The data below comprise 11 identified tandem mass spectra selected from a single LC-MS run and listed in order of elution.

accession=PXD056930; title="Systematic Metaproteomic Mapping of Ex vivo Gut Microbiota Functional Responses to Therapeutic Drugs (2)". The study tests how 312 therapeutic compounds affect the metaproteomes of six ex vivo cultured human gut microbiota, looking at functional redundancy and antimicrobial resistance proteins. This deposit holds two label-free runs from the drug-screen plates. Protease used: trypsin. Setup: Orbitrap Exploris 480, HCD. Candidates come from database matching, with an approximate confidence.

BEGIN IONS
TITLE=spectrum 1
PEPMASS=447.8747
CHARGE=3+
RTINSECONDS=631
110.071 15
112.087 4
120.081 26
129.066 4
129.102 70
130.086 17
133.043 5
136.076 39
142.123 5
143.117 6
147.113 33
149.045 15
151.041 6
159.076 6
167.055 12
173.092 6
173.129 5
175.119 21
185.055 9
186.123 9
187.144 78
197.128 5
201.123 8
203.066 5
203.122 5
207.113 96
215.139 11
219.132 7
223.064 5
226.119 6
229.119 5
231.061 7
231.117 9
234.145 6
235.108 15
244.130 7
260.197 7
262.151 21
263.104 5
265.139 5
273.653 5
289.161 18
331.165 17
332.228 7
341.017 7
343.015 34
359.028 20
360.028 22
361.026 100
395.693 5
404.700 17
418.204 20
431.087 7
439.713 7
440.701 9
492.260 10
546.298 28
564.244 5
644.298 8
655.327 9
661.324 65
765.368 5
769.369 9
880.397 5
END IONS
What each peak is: 129.102 y1-H2O, 130.086 y1-NH3, 133.043 immonium C(cam), 136.076 immonium Y, 147.113 y1, 187.144 a2, 197.128 b2-H2O, 215.139 b2, 332.228 y3, 440.701 y7-NH3++, 492.260 y4, 564.244 y9++, 655.327 y5, 769.369 y6, 880.397 y7-NH3
Sequence: TIDDQNYC(cam)GKK
Confidence in the match: 0.99

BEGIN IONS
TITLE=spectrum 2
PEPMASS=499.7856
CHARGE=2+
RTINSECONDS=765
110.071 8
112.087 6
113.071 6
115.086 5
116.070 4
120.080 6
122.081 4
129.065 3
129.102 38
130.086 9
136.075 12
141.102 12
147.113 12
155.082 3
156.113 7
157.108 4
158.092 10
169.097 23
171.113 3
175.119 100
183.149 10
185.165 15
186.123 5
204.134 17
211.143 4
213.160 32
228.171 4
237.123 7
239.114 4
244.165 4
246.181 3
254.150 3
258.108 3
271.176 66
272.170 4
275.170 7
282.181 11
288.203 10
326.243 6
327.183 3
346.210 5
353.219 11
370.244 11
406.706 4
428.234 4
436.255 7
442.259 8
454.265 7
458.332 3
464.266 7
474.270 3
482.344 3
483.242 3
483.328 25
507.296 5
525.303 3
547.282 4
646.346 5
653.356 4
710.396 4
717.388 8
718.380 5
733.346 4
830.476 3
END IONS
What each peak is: 129.102 y1-H2O, 130.086 y1-NH3, 147.113 y1, 254.150 b5-H2O++, 275.170 y2, 327.183 b6++, 346.210 y3, 436.255 b4-H2O, 454.265 b4, 474.270 y4, 507.296 b5-H2O, 525.303 b5, 653.356 b6
Sequence: KLPDAQAQK
Confidence in the match: 0.90

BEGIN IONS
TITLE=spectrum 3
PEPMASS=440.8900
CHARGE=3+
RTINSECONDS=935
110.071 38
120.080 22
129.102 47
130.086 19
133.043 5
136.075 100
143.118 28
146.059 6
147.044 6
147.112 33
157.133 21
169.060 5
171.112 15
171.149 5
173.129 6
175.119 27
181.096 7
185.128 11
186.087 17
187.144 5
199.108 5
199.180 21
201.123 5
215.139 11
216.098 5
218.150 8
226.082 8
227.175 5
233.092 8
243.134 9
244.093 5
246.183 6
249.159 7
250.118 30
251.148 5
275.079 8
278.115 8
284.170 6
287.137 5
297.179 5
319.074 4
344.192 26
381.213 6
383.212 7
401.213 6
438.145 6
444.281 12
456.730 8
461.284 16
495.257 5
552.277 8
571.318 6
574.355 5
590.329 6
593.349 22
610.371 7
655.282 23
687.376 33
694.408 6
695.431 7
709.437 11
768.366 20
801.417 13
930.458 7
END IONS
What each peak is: 136.075 immonium Y, 175.119 y1, 250.118 a2, 278.115 b2, 344.192 y6++, 401.213 y7++, 456.730 y8-H2O++, 461.284 y4, 590.329 y5, 687.376 y6, 801.417 y7, 930.458 y8
Sequence: NYIENPESAKR
Confidence in the match: 0.99

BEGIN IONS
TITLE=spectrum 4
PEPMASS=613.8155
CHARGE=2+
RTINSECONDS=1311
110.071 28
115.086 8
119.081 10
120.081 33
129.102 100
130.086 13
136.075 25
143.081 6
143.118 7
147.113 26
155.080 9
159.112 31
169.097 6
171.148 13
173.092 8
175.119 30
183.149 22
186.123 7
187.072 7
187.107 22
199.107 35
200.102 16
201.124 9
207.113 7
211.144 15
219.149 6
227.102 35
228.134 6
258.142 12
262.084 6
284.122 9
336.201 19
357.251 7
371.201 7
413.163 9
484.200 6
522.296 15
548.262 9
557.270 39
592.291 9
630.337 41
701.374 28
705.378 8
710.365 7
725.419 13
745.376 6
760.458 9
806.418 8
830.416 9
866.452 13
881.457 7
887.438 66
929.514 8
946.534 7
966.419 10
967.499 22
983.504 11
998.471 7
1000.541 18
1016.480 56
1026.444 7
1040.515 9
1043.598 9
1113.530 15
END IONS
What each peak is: 175.119 y1, 183.149 a2, 211.144 b2, 284.122 internal-PEG, 413.163 internal-PEGE, 484.200 internal-PEGEA, 548.262 y10-H2O++, 557.270 y10++, 630.337 y5, 701.374 y6, 830.416 y7, 887.438 y8, 998.471 y9-H2O, 1016.480 y9, 1113.530 y10
Sequence: LPEGEAPC(cam)VVR
Confidence in the match: 0.99

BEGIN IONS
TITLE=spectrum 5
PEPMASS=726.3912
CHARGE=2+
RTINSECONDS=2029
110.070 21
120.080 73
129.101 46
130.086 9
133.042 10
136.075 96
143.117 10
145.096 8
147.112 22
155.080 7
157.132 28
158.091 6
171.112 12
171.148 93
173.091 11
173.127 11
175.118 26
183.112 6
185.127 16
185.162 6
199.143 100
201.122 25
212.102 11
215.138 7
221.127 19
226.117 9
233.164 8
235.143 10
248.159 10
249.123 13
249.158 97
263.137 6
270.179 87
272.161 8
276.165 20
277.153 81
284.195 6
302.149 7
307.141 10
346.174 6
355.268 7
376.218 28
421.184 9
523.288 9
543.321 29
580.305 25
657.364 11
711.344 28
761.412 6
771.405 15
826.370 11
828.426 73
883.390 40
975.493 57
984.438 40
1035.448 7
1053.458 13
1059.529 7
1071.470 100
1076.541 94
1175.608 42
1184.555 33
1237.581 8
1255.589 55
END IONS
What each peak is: 120.080 immonium F, 136.075 immonium Y, 143.117 internal-AV-CO, 158.091 y1-NH3, 171.112 internal-AV, 173.127 internal-VT-CO, 175.118 y1, 183.112 internal-VT-H2O, 201.122 internal-VT, 212.102 internal-NP, 221.127 internal-TF-CO, 235.143 internal-YV-CO, 249.123 internal-TF, 249.158 a2, 263.137 internal-YV, 272.161 internal-AVT, 276.165 y2, 277.153 b2, 376.218 b3, 543.321 y5, 657.364 y6, 771.405 y7, 828.426 y8, 975.493 y9, 1076.541 y10, 1175.608 y11
Sequence: LYVTFGNNPAVTR
Confidence in the match: 0.90

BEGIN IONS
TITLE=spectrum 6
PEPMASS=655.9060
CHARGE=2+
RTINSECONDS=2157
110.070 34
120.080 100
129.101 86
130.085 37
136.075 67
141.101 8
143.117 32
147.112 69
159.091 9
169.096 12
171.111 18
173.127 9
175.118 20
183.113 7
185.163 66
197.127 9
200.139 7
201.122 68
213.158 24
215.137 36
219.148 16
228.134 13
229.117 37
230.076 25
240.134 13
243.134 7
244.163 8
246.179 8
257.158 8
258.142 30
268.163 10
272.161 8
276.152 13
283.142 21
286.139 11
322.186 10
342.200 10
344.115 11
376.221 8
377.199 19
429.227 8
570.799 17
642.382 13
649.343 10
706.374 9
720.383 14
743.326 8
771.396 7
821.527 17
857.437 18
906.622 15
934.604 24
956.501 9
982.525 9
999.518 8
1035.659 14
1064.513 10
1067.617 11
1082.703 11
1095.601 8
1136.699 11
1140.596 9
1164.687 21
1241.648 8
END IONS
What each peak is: 129.101 y1-H2O, 130.085 y1-NH3, 147.112 y1, 201.122 a2, 229.117 b2, 258.142 y2-H2O, 276.152 y2, 342.200 b3, 377.199 y3, 821.527 b7, 934.604 b8, 1035.659 b9, 1082.703 y9, 1136.699 a10, 1164.687 b10
Sequence: DILLRPIITEK
Confidence in the match: 0.99

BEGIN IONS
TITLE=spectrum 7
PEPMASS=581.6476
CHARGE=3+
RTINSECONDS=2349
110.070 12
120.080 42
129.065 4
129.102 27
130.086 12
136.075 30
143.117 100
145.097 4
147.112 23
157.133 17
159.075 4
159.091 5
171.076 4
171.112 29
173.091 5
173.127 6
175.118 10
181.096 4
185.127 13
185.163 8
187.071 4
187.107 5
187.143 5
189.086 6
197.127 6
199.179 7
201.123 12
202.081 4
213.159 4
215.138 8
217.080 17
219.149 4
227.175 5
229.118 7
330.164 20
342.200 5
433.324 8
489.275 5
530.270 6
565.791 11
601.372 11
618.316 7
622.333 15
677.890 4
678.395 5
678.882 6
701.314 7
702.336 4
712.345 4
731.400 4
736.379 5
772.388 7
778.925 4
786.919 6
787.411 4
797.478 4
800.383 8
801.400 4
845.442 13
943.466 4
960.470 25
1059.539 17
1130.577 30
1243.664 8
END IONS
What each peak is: 129.102 y1-H2O, 130.086 y1-NH3, 143.117 a2, 147.112 y1, 157.133 internal-IA-CO, 159.075 internal-GE-CO, 171.112 b2, 185.127 internal-IA, 187.071 internal-GE, 187.143 internal-IT-CO, 189.086 internal-TD-CO, 197.127 internal-IT-H2O, 199.179 internal-II-CO, 201.123 internal-DI-CO, 215.138 internal-IT, 217.080 internal-TD, 227.175 internal-II, 229.118 internal-DI, 330.164 internal-ITD, 342.200 internal-DII, 489.275 y4, 530.270 y9++, 565.791 y10++, 618.316 y5, 622.333 y11++, 731.400 y6, 845.442 y7, 960.470 y8, 1059.539 y9, 1130.577 y10, 1243.664 y11
Sequence: GITDIIAVDNLERGEK
Confidence in the match: 0.99

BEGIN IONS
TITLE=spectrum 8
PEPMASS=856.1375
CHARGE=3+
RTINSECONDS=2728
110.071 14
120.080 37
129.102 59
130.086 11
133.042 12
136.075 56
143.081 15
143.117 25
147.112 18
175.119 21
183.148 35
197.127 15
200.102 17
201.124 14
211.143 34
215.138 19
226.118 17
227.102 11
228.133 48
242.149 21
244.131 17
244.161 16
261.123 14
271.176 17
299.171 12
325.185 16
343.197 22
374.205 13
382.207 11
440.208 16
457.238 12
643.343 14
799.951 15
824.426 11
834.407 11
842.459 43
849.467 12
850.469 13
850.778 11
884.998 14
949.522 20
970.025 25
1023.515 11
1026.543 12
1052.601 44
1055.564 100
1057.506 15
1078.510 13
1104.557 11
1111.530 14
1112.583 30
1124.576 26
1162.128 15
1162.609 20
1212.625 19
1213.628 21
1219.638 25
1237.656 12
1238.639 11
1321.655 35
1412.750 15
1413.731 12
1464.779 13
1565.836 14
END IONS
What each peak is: 110.071 immonium H, 129.102 y1-H2O, 130.086 y1-NH3, 136.075 immonium Y, 143.081 b2, 147.112 y1, 228.133 internal-GGL, 242.149 b3, 299.171 internal-NAL, 325.185 b4-H2O, 343.197 b4, 374.205 internal-PIY, 970.025 y18++, 1124.576 y10, 1237.656 y11, 1464.779 y14, 1565.836 y15
Sequence: AAVTATLPIYTGGLITAQQNALNHK
Confidence in the match: 0.90

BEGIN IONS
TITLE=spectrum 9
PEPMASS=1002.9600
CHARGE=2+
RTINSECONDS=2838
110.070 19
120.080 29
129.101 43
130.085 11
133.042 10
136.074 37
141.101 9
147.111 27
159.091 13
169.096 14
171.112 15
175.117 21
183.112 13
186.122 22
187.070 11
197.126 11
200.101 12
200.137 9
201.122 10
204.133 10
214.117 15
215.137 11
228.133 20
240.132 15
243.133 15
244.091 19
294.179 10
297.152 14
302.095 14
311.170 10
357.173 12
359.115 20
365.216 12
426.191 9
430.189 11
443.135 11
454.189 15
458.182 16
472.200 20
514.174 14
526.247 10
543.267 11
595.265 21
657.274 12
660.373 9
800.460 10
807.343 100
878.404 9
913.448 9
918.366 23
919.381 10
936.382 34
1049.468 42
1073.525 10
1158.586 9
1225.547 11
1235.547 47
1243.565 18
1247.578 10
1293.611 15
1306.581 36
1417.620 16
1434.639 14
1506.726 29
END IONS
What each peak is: 120.080 immonium F, 129.101 y1-H2O, 130.085 y1-NH3, 147.111 y1, 159.091 immonium W, 171.112 b2, 187.070 internal-GE, 200.101 internal-QA, 200.137 a3, 215.137 internal-LE-CO, 228.133 b3, 243.133 internal-LE, 244.091 internal-GGE, 294.179 y2, 302.095 internal-GED, 357.173 b4, 359.115 internal-GGED, 365.216 y3, 443.135 internal-PDDD, 454.189 b5-H2O, 472.200 b5, 514.174 internal-PDDDA, 595.265 y5, 807.343 y7, 918.366 y8-H2O, 936.382 y8, 1049.468 y9, 1235.547 y10, 1306.581 y11, 1417.620 y12-NH3, 1434.639 y12
Sequence: IGGEDVQAWLEPDDDAFK
Confidence in the match: 0.99

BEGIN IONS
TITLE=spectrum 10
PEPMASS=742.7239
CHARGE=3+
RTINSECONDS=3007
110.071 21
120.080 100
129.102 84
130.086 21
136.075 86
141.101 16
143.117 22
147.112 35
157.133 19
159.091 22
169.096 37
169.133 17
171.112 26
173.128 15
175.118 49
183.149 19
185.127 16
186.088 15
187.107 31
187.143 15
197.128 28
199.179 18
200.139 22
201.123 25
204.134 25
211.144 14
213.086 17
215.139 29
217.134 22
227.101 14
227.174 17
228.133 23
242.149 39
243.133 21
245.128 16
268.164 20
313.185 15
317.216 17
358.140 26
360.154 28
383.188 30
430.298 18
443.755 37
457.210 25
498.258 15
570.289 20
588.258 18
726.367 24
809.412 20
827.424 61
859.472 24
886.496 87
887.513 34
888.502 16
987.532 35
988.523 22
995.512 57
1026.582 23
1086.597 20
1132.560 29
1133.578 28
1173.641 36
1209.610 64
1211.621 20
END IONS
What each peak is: 129.102 y1-H2O, 130.086 y1-NH3, 147.112 y1, 187.107 y2-NH3, 187.143 a2, 197.128 b2-H2O, 204.134 y2, 215.139 b2, 268.164 internal-PAV, 317.216 y3, 358.140 internal-PME, 360.154 internal-MEV, 383.188 internal-PAVD, 430.298 y4, 443.755 y8++, 457.210 internal-PMEV, 498.258 b9++, 570.289 internal-PMEVL, 726.367 b6, 809.412 b7-H2O, 827.424 b7, 886.496 y8, 995.512 b9, 1132.560 y10, 1209.610 b11
Sequence: LTRPEETPAVDMPMEVLLGK
Confidence in the match: 0.99

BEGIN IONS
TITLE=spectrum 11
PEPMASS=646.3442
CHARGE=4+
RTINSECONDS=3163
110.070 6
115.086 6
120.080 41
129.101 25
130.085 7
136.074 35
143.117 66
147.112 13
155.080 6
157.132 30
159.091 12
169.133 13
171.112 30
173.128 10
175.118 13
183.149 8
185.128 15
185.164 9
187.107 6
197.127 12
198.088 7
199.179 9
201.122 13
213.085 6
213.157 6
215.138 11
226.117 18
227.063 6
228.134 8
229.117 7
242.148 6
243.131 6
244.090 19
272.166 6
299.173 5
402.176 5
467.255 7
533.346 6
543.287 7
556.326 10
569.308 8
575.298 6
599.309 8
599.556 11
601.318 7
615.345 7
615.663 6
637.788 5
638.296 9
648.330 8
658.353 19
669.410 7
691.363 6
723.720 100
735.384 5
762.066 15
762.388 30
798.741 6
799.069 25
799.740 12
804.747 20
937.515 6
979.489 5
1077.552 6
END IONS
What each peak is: 120.080 immonium F, 143.117 a2, 157.132 internal-AL-CO, 169.133 internal-PV-CO, 171.112 b2, 175.118 y1, 185.128 internal-AL, 197.127 internal-PV, 201.122 internal-VE-CO, 213.085 internal-DP, 228.134 internal-VQ, 229.117 internal-VE, 242.148 internal-IGA, 244.090 internal-QD, 272.166 y2, 299.173 b3, 533.346 y10++, 556.326 y5, 615.345 y16+++, 658.353 y17+++, 669.410 y6, 691.363 y18+++, 723.720 y19+++, 735.384 y13++, 762.066 y20+++, 804.747 y21+++
Sequence: AVQDPVEAFRDC(cam)EVALLIGARPR
Confidence in the match: 0.99